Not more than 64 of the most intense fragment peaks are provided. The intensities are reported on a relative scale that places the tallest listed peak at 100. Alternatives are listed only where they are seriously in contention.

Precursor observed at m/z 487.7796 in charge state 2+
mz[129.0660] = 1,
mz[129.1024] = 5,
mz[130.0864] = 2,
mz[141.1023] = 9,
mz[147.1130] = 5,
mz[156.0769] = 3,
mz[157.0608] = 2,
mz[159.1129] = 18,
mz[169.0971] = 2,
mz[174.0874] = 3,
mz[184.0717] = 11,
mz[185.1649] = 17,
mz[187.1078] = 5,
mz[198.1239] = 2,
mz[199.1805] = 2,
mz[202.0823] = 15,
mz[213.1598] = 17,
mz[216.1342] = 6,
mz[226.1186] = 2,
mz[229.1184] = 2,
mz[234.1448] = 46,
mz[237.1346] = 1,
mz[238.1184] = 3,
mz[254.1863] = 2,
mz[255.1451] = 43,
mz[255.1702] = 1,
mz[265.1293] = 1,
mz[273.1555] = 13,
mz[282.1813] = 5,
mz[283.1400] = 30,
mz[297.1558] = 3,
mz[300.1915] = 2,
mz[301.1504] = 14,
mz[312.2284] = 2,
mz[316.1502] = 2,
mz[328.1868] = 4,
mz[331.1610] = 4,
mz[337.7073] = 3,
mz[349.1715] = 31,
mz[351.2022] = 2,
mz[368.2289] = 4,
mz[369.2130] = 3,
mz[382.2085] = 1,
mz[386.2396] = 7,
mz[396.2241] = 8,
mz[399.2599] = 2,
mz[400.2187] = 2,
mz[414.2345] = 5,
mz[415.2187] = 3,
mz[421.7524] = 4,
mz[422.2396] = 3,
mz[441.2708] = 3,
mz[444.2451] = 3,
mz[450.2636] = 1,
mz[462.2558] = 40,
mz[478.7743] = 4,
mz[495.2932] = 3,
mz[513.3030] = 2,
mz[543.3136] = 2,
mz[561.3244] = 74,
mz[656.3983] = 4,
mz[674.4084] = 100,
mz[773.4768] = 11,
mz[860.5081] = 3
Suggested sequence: GGSVIVIDSK - almost certain
Modified residues: none
Molecular formula: C42H75N11O15
Monoisotopic mass: 973.5444 Da
Error: +0.2 ppm
Matched intensity: 85%
Backbone bonds with an ion: 8 of 9
From protein: Thioredoxin H-type (TRXH, P80028)
Stretches of unproven order: none
Matched peaks: 129.1024 [y1-H2O], 130.0864 [y1-NH3], 147.1130 [y1], 159.1129 [int. SV-CO], 169.0971 [int. SV-H2O], 174.0874 [a3], 184.0717 [b3-H2O], 185.1649 [int. VI-CO], 187.1078 [int. SV], 202.0823 [b3], 213.1598 [int. VI], 216.1342 [y2-H2O], 229.1184 [int. ID], 234.1448 [y2], 273.1555 [a4], 282.1813 [int. SVI-H2O], 283.1400 [b4-H2O], 300.1915 [int. SVI], 301.1504 [b4], 312.2284 [int. VIV], 316.1502 [int. IDS], 328.1868 [int. VID], 331.1610 [y3-H2O], 337.7073 [y6^2+], 349.1715 [y3], 386.2396 [a5], 396.2241 [b5-H2O], 399.2599 [int. SVIV], 414.2345 [b5], 415.2187 [int. VIDS], 421.7524 [y8-H2O^2+], 441.2708 [int. IVID], 444.2451 [y4-H2O], 450.2636 [y9-H2O^2+], 462.2558 [y4], 478.7743 [precursor-H2O^2+], 495.2932 [b6-H2O], 513.3030 [b6], 543.3136 [y5-H2O], 561.3244 [y5], 656.3983 [y6-H2O], 674.4084 [y6], 773.4768 [y7], 860.5081 [y8]

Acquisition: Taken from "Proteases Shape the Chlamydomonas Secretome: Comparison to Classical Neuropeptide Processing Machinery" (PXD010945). Sample species: Chlamydomonas reinhardtii. The sample: material: soluble secretome of mating gametes; extract: SDS-PAGE gel slice, tryptic digest. Protease for the digest: trypsin. MS used: Orbitrap Fusion.